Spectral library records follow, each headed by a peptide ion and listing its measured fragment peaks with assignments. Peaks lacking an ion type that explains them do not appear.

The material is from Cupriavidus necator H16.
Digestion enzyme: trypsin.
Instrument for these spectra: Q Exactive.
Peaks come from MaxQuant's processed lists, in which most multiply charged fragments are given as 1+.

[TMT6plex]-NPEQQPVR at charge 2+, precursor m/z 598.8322
101.0722	6	immonium Q
102.0562	3	immonium E
112.0880	7	immonium R-NH3
158.0936	7	y1-NH3+
175.1202	36	y1+
230.1718	45	intact tag
257.1626	2	y2-NH3+
316.2205	8	a1+
344.2155	26	b1+
354.2157	9	y3-NH3+
355.1639	3	int PEQ
371.2422	6	y3+
483.2242	3	int PEQQ
570.3114	10	b3+
590.3234	5	prec-NH3++
627.3607	8	y5+
698.3708	10	b4+
826.4310	13	b5+
853.4564	27	y7+
1196.6678	100	prec+
Match confidence: 0.95

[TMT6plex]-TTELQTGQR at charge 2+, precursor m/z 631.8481
101.0718	11	immonium Q
102.0560	5	immonium E
112.0878	20	immonium R-NH3
158.0929	19	y1-NH3+
175.1198	83	y1+
230.1712	100	intact tag
286.1528	8	y2-NH3+
303.2247	10	a1+
331.2191	23	b1+
360.2006	7	y3+
432.2679	8	b2+
444.2211	5	y4-NH3+
533.3157	8	a3+
561.3099	44	b3+
589.3078	6	y5+
622.8430	15	prec-H2O++
623.3372	40	prec-NH3++
646.3984	5	a4+
674.3923	29	b4+
702.3888	19	y6+
802.4526	28	b5+
831.4332	8	y7+
903.4953	7	b6+
932.4826	21	y8+
Match confidence: 0.99

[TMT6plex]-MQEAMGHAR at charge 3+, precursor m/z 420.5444
101.0720	16	immonium Q
102.0561	47	immonium E
104.0539	49	immonium M
110.0723	50	immonium H
112.0879	11	immonium R-NH3
158.0934	17	y1-NH3+
167.0938	100	int GH-CO
175.1201	72	y1+
192.1122	24	y3++
195.0889	31	int GH
209.1046	10	int HA
220.6232	12	y4++
229.1309	10	y2-NH3+
230.1717	71	intact tag
246.1575	50	y2+
266.1266	10	int GHA
326.1299	14	int MGH
333.2177	24	a1+
361.2127	80	b1+
366.1907	8	y3-NH3+
383.2172	19	y3+
397.1668	6	int AMGH
423.2117	10	y4-NH3+
440.2387	93	y4+
461.2768	11	a2+
489.2712	73	b2+
554.2514	7	y5-NH3+
571.2791	68	y5+
590.3192	32	a3+
601.2870	8	b3-NH3+
618.3140	100	b3+
642.3153	22	y6+
661.3571	9	a4+
689.3512	35	b4+
771.3684	19	y7+
Match confidence: 0.99

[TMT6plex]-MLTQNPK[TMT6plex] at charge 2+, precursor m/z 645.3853
101.0719	2	immonium Q
230.1713	60	intact tag
333.2172	11	a1+
361.2122	26	b1+
376.2774	15	y1+
446.3047	5	a2+
473.3304	48	y2+
474.2970	15	b2+
547.3477	2	a3+
557.3328	2	b3-H2O+
575.3439	10	b3+
587.3728	9	y3+
636.3872	2	prec-H2O++
675.4064	4	a4+
685.3914	3	b4-H2O+
698.4045	3	y4-NH3+
703.4028	12	b4+
715.4318	5	y4+
789.4515	6	a5+
816.4811	8	y5+
817.4427	18	b5+
929.5659	7	y6+
1289.7697	100	prec+
Match confidence: 0.99

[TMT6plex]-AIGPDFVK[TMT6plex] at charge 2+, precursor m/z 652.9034
120.0816	7	immonium F
230.1714	66	intact tag
270.1096	2	int GPD
273.2136	20	a1+
301.2087	50	b1+
376.2775	36	y1+
386.2980	12	a2+
414.2930	29	b2+
471.3148	9	b3+
475.3458	12	y2+
622.4141	19	y3+
683.3941	17	b5+
830.4666	7	b6+
834.4937	9	y5+
891.5161	18	y6+
929.5328	6	b7+
1004.6027	10	y7+
1304.8053	100	prec+
Match confidence: 0.99